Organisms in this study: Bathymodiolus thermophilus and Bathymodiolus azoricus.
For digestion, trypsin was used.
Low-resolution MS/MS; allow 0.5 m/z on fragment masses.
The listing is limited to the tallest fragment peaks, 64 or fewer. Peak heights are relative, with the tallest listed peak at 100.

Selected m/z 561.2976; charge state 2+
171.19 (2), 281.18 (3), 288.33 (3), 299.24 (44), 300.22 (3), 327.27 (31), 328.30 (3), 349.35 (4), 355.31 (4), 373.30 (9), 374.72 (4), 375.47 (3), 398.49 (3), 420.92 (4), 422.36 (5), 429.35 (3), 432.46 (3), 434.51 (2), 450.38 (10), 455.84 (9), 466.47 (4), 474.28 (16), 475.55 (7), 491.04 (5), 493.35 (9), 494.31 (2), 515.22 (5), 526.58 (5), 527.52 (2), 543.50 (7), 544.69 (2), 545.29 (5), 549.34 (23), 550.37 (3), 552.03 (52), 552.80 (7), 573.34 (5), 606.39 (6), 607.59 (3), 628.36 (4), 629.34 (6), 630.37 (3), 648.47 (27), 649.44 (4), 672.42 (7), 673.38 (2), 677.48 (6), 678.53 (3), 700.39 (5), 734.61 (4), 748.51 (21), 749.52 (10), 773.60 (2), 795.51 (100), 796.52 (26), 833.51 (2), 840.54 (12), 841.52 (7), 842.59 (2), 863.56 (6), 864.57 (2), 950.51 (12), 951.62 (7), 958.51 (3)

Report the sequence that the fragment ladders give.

Since the precursor at m/z 561.2976 has charge 2+, its neutral mass is 1120.581 Da.

The y-ion series, read from the C-terminus, with a start of 19.018 (water plus a proton):
y 349.35: +330.33 = residues left unassigned
y 450.38: +101.03 = T
y 549.34: +98.96 = V
y 648.47: +99.13 = V
y 795.51: +147.04 = F
Mass difference, last y ion to MH+: 326.08 = perhaps Y + Y

b ions in order from the N-terminus, measured from a proton (1.007):
b2 327.27: +326.26 = perhaps Y + Y
b3 474.28: +147.01 = F
b4 573.34: +99.06 = V
b5 672.42: +99.08 = V
b6 773.60: +101.18 = T
From the last b ion up to MH+ less water: 329.98 = residues left unassigned

The steps fix [326.26]FVVT[330.33], where a mass stands for residues that they leave open.

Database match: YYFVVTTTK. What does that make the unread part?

Gap 326.26 -> YY (326.127)
Gap 330.33 -> TTK (330.190)
The peptide's calculated mass is 1120.580 Da.

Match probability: 99%
Fragment annotation: a2 (299.24); b2 (327.27); y3 (349.35); y4 (450.38); b3 (474.28); y5 (549.34); y5 M+1 (550.37); prec-H2O++ (552.03); b4 (573.34); y6 (648.47); y6 M+1 (649.44); b5 (672.42); b5 M+1 (673.38); b6 (773.60); y7 (795.51); y7 M+1 (796.52)